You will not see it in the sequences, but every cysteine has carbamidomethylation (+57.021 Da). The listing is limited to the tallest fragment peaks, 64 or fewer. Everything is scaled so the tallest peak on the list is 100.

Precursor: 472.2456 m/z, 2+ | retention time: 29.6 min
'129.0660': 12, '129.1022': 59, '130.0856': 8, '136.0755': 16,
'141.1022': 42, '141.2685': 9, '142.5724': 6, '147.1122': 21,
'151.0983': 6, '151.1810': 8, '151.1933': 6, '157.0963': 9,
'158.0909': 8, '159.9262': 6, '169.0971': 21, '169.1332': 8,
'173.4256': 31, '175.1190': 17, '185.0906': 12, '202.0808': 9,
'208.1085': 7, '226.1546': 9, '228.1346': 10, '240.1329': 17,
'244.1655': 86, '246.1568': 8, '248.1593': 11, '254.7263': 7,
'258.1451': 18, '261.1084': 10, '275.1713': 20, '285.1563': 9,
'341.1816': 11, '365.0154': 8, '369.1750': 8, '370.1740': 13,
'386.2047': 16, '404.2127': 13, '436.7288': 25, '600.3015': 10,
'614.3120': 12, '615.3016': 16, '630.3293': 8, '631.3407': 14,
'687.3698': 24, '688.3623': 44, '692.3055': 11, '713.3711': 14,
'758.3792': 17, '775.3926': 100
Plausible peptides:
- APSGGAVEQK: almost certain, 99%
Modified residues: none
Molecular formula: C39H66N12O15
Error: -0.4 ppm
Bond coverage: 8 of 9
Protein match: Chromobox protein homolog 2 (CBX2, Q14781)
Protein positions: 311-320
Protein's organism: Homo sapiens
Precursor neutral mass: 942.477 Da
Residues the ladder does not order: A6-V7
Peaks accounted for:
129.0660	int(GA)
129.1022	y1-H2O
130.0856	y1-NH3
141.1022	a2
147.1122	y1
157.0963	int(PS-CO)
169.0971	b2
185.0906	int(PS)
202.0808	int(SGG)
228.1346	a3
258.1451	y2-NH3
275.1713	y2
285.1563	int(GGAV)
370.1740	b5
386.2047	y3-H2O
404.2127	y3
436.7288	y9++
614.3120	y6-NH3
631.3407	y6
688.3623	y7
775.3926	y8

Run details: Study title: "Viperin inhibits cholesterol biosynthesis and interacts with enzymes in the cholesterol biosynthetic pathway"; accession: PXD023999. The sample derives from Homo sapiens. The sample: strain: HEK293T; material: cells; genotype: 3x-FLAG empty vector; treatment: anti-FLAG pull-down; extract: anti-FLAG immunoprecipitation. Proteins were digested with trypsin. The measurements used Orbitrap Fusion as the mass spectrometer and HCD for fragmentation.